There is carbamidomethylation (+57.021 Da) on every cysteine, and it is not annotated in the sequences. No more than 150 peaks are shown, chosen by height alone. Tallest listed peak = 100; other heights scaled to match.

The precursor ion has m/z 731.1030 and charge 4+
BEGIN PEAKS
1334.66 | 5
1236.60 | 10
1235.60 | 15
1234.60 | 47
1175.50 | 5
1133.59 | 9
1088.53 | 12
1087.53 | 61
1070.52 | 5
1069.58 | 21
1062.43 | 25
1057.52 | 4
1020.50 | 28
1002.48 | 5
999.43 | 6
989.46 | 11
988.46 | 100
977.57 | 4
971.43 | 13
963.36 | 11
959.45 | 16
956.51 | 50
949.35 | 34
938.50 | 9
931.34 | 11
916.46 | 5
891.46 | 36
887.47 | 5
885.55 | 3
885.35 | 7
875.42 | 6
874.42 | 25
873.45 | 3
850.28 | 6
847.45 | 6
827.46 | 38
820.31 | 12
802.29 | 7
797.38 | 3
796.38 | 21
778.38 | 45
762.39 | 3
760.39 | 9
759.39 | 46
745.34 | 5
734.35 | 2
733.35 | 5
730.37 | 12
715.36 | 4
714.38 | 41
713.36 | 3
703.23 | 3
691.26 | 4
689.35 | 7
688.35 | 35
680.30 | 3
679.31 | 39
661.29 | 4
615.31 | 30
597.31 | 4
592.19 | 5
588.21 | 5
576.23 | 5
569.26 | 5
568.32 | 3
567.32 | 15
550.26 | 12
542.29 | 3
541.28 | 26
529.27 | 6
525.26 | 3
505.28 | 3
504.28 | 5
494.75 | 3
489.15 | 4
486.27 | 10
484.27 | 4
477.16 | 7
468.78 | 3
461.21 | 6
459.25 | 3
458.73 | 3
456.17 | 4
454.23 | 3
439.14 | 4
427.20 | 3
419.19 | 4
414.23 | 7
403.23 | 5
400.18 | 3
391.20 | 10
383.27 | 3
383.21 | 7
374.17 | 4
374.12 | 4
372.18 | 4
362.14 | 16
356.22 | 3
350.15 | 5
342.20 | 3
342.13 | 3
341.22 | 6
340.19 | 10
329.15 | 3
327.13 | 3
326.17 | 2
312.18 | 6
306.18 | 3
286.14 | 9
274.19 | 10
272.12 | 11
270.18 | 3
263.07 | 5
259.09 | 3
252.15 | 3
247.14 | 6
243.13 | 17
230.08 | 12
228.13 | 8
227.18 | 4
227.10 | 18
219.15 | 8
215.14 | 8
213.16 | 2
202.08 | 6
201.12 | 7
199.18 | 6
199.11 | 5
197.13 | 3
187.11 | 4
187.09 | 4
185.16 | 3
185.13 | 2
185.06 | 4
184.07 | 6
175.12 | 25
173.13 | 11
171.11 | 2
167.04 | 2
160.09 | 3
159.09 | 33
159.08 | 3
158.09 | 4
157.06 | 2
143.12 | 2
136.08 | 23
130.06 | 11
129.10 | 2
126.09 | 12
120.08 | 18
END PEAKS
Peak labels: nothing assigned
Candidate peptides: unknown
Measured neutral mass: 2920.383 Da

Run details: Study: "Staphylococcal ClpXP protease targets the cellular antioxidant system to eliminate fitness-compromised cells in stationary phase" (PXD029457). Taxonomy: Staphylococcus aureus. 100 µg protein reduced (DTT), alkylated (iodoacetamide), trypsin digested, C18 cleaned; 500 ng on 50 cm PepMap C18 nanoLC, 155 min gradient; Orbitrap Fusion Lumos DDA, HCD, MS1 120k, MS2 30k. Protein digestion was performed with trypsin. Recorded on Orbitrap Fusion Lumos.